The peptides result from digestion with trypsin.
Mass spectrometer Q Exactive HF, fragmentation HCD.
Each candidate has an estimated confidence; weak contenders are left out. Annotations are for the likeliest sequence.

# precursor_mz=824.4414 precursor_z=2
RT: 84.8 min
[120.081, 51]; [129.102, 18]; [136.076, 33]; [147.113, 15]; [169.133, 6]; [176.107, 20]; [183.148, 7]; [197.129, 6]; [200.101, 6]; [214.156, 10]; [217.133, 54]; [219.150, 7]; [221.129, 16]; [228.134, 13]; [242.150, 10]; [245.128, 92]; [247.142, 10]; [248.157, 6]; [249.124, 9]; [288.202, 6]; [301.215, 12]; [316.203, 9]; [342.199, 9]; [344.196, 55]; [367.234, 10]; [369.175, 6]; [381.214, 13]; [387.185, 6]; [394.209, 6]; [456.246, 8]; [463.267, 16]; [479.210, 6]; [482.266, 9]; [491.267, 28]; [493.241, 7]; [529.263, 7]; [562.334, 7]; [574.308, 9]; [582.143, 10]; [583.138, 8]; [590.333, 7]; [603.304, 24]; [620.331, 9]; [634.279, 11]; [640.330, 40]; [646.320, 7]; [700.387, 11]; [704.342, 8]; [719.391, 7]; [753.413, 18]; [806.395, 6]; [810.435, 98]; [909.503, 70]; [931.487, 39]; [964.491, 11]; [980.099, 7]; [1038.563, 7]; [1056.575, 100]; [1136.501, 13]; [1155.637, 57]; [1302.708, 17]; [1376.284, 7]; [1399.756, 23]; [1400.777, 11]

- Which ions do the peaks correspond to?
  147.11,y1 +K
381.21,y3 +YA
482.27,y4 +T
640.33,y6 +GT
753.41,y7 +L
810.44,y8 +G
909.50,y9 +V
1056.58,y10 +F
1155.64,y11 +V
1302.71,y12 +F
1399.76,y13 +P
700.39,y13^2
249.12,b2 +FT
493.24,b4 +PF
129.10,y1-H2O
1038.56,y10-H2O
574.31,b5-H2O
221.13,a2
217.13,int PF-CO
219.15,int FV-CO
228.13,int GLG
245.13,int PF
247.14,int FV
344.20,int PFV
394.21,int FVF
491.27,int PFVF
590.33,int PFVFV
120.08,immonium F
136.08,immonium Y

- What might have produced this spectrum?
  {"FTPFVFVGLGTTYAK": 0.99}

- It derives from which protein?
  DUF6089 domain-containing protein (PBR_0537, D8DZS2), residues 117 to 131.

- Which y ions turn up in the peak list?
  y1, y3, y4, y6, y7, y8, y9, y10, y11, y12 and y13.